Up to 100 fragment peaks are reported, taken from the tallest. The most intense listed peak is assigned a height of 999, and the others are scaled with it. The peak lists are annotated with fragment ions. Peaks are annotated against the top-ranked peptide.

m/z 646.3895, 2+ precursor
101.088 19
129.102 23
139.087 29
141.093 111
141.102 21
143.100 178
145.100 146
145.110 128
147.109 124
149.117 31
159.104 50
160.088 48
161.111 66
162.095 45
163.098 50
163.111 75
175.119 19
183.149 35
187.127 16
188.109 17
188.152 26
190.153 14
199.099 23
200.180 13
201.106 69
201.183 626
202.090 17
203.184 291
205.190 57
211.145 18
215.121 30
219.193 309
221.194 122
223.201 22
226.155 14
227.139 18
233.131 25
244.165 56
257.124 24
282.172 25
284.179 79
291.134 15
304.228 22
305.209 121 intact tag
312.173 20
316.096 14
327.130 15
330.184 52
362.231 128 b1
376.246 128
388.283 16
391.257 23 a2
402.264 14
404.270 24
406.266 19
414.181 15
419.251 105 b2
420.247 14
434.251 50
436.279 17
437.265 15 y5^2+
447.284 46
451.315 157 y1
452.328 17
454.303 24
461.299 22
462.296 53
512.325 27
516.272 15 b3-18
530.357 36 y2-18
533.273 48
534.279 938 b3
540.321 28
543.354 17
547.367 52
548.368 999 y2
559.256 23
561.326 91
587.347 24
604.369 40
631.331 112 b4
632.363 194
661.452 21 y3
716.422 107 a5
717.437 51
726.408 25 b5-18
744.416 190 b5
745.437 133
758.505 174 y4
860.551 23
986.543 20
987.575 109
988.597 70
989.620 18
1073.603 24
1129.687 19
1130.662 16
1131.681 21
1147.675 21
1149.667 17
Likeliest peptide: [+304.2054]-GGDPIPK[+304.2054] [99%]
Molecular formula: C44[13C]14H98N14[15N]2O16; Matched intensity: 40%; Bonds covered: 6 of 6; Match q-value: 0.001; Specificity: one end was not made by the enzyme; Order not fixed by the main ion series: none

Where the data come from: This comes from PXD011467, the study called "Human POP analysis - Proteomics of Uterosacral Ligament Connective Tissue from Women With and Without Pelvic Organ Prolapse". Sample source (organism): Homo sapiens. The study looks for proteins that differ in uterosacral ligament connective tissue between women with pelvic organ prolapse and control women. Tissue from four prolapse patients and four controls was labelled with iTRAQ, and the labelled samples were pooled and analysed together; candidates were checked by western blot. Sample conditions: material: uterosacral ligament connective tissue. Protein cleavage by trypsin. Data acquired on Q Exactive.